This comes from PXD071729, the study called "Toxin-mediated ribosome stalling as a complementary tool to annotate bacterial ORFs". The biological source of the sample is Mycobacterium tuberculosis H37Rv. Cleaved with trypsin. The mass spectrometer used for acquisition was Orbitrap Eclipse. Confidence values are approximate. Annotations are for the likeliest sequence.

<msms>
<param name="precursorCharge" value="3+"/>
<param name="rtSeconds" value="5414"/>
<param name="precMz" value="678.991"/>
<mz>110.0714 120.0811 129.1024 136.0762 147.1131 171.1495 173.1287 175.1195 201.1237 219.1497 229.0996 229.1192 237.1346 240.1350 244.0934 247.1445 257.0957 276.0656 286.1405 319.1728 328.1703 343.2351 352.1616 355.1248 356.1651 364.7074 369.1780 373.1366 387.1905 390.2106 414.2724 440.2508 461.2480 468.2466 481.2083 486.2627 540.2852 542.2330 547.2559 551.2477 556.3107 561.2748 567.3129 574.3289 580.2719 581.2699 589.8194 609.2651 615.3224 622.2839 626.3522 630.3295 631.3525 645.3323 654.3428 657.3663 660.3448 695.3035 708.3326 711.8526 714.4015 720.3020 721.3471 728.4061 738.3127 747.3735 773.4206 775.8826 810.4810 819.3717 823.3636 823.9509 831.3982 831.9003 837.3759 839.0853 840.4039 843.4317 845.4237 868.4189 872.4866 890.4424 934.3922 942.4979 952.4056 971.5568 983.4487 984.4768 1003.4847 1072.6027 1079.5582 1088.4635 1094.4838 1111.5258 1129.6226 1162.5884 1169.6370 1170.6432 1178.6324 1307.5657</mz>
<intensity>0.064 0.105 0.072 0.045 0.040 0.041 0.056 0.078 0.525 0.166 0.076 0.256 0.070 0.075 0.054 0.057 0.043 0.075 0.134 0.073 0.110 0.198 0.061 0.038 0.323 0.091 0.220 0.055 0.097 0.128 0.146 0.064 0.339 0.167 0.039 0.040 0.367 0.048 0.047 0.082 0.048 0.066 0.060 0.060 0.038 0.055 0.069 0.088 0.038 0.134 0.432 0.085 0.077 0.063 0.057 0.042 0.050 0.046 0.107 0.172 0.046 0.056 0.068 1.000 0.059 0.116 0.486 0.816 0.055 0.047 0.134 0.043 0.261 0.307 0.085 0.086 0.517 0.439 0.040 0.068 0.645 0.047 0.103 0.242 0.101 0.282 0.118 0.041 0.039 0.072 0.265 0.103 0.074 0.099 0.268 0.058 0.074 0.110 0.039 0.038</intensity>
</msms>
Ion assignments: y8 at 728.4061 | y16^2 at 775.8826 | int(VE-CO) at 201.1237 | y17^2 at 840.4039 | y9 at 843.4317 | y11^2 at 540.2852 | y5 at 461.2480 | b3 at 356.1651 | y17-H2O^2 isotope at 831.9003 | y11 at 1079.5582 | y17-H2O^2 at 831.3982 | int(VE) at 229.1192 | y10 at 942.4979 | int(VDPG) at 369.1780 | y14^2 at 711.8526 | int(VEG) at 286.1405 | y4 at 390.2106 | y15^2 at 747.3735 | a3 at 328.1703 | y8^2 at 364.7074 | y1 at 175.1195 | y7 at 631.3525 | a2 at 229.0996 | y3 at 319.1728 | int(VH) at 237.1346 | y12^2 at 589.8194 | imm(H) at 110.0714 | y13-H2O^2 at 645.3323 | int(HVD) at 352.1616 | y6 at 574.3289 | y13^2 at 654.3428 | int(EGAD) at 373.1366 | int(GAD) at 244.0934 | b5 at 542.2330 | b2 at 257.0957 | int(DEVH) at 481.2083 | y12 at 1178.6324 | b12 at 1307.5657
What it could be:
1. C[Pyro-carbamidomethyl]LVEGADEVHVDPGIAASGR [medium]